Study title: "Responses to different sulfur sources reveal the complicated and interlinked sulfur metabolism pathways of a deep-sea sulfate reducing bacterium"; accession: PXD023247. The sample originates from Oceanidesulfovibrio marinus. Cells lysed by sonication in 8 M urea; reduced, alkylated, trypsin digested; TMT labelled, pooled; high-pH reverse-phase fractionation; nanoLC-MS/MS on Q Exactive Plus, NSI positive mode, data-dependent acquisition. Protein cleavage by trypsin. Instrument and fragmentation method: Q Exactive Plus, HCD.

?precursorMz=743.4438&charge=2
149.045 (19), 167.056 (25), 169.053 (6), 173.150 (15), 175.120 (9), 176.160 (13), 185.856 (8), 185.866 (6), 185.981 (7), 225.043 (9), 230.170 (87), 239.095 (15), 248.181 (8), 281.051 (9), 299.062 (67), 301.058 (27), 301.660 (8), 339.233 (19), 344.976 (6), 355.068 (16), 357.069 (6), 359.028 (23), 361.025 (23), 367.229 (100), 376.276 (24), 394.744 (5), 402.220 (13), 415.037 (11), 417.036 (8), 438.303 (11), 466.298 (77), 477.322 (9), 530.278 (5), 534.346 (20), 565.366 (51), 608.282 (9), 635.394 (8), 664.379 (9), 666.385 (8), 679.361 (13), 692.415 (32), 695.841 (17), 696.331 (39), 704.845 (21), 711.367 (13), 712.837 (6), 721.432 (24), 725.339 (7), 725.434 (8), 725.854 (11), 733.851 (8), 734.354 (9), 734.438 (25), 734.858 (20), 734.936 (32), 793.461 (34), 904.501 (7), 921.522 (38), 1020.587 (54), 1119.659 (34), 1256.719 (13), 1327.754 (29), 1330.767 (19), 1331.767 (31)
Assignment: (tmt)-HVVQTGTGTK(tmt) (confident)
Modified residues: a TMT 6/10/11-plex tag on the N-terminus and a TMT 6/10/11-plex tag on K10; Precursor mass error: +0.9 ppm; Intensity explained: 49%; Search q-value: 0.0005; Species: Oceanidesulfovibrio marinus; Observed mass: 1484.873 Da; Order not shown by the fragments: none
Labelled peaks: 230.17 whole tag, 339.23 a1, 367.23 b1, 376.28 y1, 438.30 a2, 466.30 b2, 477.32 y2, 534.35 y3, 565.37 b3, 635.39 y4, 692.42 y5, 734.44 precursor-H2O^2+, 734.94 precursor-NH3^2+, 793.46 y6, 904.50 y7-NH3, 921.52 y7, 1020.59 y8, 1119.66 y9